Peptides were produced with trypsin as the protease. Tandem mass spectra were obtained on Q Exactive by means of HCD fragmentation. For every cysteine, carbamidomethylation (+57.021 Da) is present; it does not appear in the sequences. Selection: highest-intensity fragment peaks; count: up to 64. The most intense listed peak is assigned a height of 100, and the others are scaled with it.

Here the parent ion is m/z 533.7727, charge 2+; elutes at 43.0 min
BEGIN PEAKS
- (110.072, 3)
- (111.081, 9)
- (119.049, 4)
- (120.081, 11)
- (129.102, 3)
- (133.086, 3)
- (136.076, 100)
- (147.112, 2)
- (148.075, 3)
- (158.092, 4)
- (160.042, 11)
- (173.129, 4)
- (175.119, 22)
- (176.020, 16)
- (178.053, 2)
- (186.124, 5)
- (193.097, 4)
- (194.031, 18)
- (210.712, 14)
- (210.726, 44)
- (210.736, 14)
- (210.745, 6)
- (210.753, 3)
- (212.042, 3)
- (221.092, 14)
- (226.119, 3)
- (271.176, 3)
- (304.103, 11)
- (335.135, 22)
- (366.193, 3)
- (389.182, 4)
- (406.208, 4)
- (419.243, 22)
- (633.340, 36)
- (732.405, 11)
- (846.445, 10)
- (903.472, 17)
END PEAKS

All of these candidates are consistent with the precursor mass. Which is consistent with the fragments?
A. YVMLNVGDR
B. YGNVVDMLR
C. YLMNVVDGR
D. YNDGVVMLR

YGNVVDMLR (B). b and y ions matched in the spectrum: 2 for A, 8 for B, 2 for C and 3 for D.

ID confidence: 99%
Fragment ions:
175.12  y1
419.24  y3
633.34  y5
732.41  y6
846.45  y7
903.47  y8
221.09  b2
335.14  b3
158.09  y1-NH3
271.18  y2-NH3
193.10  a2
136.08  immonium Y